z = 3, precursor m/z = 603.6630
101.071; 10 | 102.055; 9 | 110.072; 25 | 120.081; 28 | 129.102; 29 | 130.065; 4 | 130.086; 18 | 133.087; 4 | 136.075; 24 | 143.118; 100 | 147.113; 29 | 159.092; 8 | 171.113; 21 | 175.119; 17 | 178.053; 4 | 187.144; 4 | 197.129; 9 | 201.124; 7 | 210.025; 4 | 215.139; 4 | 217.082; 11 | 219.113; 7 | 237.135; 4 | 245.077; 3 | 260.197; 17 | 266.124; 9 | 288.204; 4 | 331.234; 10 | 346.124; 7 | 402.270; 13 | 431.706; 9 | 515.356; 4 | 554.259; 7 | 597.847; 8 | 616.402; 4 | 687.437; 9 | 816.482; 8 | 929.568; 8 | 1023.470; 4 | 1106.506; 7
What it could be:
1. GLTDEVHQLEATIAALK - 99%
Mods: none
Formula: C79H133N21O27
Monoisotopic mass: 1807.9680 Da
Precursor error: -0.4 ppm
Protein match: Tektin-2 (TEKT2, Q9UIF3)
Position in protein: 337-353
Taxon: Homo sapiens
Order not fixed by the main ion series: G1-L2, T3-V6, H7-Q8
Peak identities: 143.118 [a2+]; 147.113 [y1+]; 129.102 [y1-H2O+]; 110.072 [immonium H]; 171.113 [b2+]; 130.086 [y1-NH3+]; 260.197 [y2+]; 402.270 [y4+]; 217.082 [int TD]; 331.234 [y3+]; 101.071 [immonium Q]; 687.437 [y7+]; 197.129 [int LT-H2O]; 102.055 [immonium E]; 266.124 [int HQ]; 431.706 [b8-H2O++]; 929.568 [y9+]; 816.482 [y8+]; 597.847 [y11++]; 346.124 [int TDE]; 215.139 [int LT]; 515.356 [y5+]; 187.144 [int LT-CO]; 237.135 [int VH]; 616.402 [y6+]; 245.077 [int DE]

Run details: This sample is of Homo sapiens origin. The sample: material: ejaculated spermatozoa. Ions fragmented via HCD.